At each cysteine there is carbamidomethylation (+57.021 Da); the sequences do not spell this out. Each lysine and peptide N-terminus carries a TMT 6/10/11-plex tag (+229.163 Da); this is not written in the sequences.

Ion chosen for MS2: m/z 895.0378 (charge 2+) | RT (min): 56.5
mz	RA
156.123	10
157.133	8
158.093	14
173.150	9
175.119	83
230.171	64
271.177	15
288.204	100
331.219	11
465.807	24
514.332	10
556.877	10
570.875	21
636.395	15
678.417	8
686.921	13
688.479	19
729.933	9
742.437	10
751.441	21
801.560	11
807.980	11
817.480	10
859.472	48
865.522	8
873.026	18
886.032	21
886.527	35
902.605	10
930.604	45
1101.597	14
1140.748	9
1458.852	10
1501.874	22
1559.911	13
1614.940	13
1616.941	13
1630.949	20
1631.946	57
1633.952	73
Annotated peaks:
175.119,y1
288.204,y2
859.472,y7
1101.597,y9
1458.852,y10
729.933,y10 2+
331.219,b1
688.479,b2
801.560,b3
930.604,b4
514.332,b5 2+
1140.748,b6
570.875,b6 2+
636.395,b7 2+
686.921,b8 2+
1501.874,b9
751.441,b9 2+
807.980,b10 2+
158.093,y1-NH3
271.177,y2-NH3
742.437,b9-H2O 2+
902.605,a4
886.032,prec-H2O 2+
886.527,prec-NH3 2+
230.171,tag ion
Possible sequences:
  TKLEPIMTELR (99%)
Modifications: only the fixed ones
Molecular formula: C74[13C]8H143N17[15N]2O22S
Calculated mass: 1788.0585 Da
Precursor mass error: +1.4 ppm
Bond coverage: 10 of 10
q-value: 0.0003
Order not fixed by the main ion series: none

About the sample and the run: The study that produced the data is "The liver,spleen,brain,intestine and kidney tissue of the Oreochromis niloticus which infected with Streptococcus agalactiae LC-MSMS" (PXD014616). Sample origin: Oreochromis niloticus niloticus. Conditions of this sample: fraction: 5. Protein cleavage by trypsin. The spectra come from Q Exactive, and fragmentation was by HCD.